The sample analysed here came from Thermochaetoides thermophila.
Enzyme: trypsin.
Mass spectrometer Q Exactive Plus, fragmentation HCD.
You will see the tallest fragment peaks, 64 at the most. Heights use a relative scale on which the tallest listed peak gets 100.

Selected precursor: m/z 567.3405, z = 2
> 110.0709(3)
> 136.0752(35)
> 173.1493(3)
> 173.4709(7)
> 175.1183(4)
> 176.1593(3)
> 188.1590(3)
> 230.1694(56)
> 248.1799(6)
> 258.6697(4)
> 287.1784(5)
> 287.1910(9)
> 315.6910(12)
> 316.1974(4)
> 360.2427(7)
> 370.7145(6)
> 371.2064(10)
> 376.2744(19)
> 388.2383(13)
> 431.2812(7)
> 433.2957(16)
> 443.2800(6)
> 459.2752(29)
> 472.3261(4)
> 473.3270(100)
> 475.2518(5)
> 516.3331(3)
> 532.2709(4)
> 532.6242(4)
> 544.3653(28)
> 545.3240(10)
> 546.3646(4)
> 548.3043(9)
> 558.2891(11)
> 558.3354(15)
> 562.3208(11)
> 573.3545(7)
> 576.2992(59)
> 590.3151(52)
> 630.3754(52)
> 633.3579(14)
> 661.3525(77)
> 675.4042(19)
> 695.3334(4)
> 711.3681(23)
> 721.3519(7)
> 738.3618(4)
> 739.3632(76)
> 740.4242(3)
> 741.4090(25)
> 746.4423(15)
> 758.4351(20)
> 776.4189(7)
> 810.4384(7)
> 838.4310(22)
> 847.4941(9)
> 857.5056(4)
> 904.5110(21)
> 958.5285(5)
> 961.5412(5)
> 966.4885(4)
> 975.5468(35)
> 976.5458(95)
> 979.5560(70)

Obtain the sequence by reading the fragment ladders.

With m/z 567.3405 and charge 2+, the precursor has a neutral mass of 1132.666 Da.

In the y series, reading runs from the C-terminus and begins at water plus a proton (19.018):
y1 376.2744: +357.2566 = K(+229.16)
y2 473.3270: +97.0526 = P
y3 544.3653: +71.0383 = A
y4 675.4042: +131.0389 = M
y5 746.4423: +71.0381 = A
y6 847.4941: +101.0518 = T
MH+ minus the last y ion: 286.18 = G with the terminal +229.16

Beginning at a proton (1.007), read the b ions from the N-terminus:
b1 287.1910: +286.1837 = G with the terminal +229.16
b2 388.2383: +101.0473 = T
b3 459.2752: +71.0369 = A
b4 590.3151: +131.0399 = M
b5 661.3525: +71.0374 = A
What is left from the last b ion to MH+ less water: 454.31 = a gap that fits K(+229.16) + P (order open)

Matched to (tmt)-GTAMAPK(tmt), 1132.668 Da calc.

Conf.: secure
Peaks accounted for: y1 376.2744 | y2 473.3270 | y3 544.3653 | y4 675.4042 | y5 746.4423 | y6 847.4941 | b1 287.1910 | b2 388.2383 | b3 459.2752 | b4 590.3151 | b5 661.3525 | a2 360.2427 | a3 431.2812 | a4 562.3208 | a5 633.3579 | p-H2O 2+ 558.3354 | whole tag 230.1694